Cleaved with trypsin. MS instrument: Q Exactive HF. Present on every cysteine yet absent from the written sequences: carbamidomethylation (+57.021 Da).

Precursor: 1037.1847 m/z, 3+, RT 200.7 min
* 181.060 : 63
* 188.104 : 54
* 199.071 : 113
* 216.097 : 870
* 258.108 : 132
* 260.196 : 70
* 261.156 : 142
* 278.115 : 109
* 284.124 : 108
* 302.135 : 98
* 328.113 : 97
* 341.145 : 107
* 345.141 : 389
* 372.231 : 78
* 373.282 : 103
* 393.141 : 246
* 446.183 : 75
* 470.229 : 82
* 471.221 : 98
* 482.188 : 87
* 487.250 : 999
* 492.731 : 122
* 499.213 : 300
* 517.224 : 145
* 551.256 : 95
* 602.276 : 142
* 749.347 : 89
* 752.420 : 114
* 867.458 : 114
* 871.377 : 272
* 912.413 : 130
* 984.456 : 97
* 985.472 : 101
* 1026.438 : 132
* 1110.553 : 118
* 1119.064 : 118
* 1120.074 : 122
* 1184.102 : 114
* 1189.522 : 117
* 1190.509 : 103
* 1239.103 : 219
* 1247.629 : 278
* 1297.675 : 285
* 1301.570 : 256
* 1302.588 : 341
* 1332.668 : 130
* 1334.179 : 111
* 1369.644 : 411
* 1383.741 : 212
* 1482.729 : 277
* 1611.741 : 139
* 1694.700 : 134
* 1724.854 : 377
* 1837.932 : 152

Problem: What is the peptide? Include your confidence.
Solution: SQETAVQEANTIILELSGDKDDYSELIK
Confidence in the match: very high, 99%

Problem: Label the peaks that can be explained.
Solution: 188.104 a2 | 199.071 b2-NH3 | 216.097 b2 | 258.108 internal-QE | 260.196 y2 | 284.124 internal-ETA-H2O | 302.135 internal-ETA | 328.113 b3-NH3 | 345.141 b3 | 373.282 y3 | 446.183 b4 | 499.213 b5-H2O | 517.224 b5 | 752.420 y6 | 867.458 y7 | 1110.553 y9 | 1119.064 y20²⁺ | 1239.103 y22-NH3²⁺ | 1247.629 y22²⁺ | 1332.668 y24²⁺ | 1369.644 y12 | 1482.729 y13 | 1724.854 y15 | 1837.932 y16

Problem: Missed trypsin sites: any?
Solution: After K20; 1 in total.

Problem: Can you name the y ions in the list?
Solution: y2, y3, y6, y7, y9, y12, y13, y15, y16, y20, y22 and y24.

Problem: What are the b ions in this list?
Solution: b2, b3, b4 and b5.